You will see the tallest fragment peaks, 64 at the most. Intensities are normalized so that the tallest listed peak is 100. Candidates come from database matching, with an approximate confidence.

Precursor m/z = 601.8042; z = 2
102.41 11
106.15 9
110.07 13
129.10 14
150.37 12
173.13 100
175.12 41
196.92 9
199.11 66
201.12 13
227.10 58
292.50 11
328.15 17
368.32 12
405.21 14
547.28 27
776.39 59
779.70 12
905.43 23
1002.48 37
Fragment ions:
175.12: y1 +R
405.21: y3 +TE
547.28: y5 +AA
776.39: y7 +TQ
905.43: y8 +E
1002.48: y9 +P
201.12: b2 +SL
173.13: a2
199.11: int PE-CO
227.10: int PE
328.15: int PET
Match: SLPETQAATER
How sure: 99%
PTMs: none | Formula: C49H83N15O20 | Calculated mass: 1201.5939 Da | Mass error: -0.0 ppm | Intensity explained: 82% | Bonds covered: 6 of 10 | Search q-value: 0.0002 | Protein: ClpXP protease specificity-enhancing factor (sspB, Q0K6A9) | Location: 105-115 | Neutral mass: 1201.594 Da

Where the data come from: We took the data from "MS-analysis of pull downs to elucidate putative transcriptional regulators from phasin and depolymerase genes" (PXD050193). Organism of origin: Cupriavidus necator H16. Conditions of this sample: strain: Re2058/pCB113 (derived from H16); material: promoter pull-down eluate from crude protein extract; medium: mineral salts medium with canola oil and urea; treatment: promoter DNA pull-down. The peptides result from digestion with trypsin. The experiment used Q Exactive HF as its mass spectrometer. Charge deconvolution was applied to those fragments whose charge was readable.